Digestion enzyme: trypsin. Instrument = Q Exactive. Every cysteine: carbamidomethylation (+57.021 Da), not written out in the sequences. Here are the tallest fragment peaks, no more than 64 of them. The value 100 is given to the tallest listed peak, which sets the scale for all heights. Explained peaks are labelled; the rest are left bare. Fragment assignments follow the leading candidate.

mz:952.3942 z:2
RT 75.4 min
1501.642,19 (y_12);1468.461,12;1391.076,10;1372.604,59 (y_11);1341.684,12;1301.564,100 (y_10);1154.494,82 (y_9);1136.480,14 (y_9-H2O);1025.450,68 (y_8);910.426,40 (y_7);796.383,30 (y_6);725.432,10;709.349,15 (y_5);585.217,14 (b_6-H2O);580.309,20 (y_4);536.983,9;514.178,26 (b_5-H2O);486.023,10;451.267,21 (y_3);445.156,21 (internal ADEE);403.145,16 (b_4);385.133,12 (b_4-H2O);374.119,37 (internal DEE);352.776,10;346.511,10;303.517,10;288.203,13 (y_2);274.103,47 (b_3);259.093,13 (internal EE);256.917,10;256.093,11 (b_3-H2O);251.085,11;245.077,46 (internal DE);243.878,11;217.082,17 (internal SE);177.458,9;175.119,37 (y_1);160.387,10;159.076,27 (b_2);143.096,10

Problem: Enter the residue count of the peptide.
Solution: The peptide has 16 residues.

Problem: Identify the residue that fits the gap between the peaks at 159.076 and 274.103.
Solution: Subtraction gives 115.027, which matches the residue mass of aspartate (D) (115.027).

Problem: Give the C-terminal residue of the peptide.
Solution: Arginine (R).

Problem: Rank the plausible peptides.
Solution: SADEEAFEDNSEEYIR - confident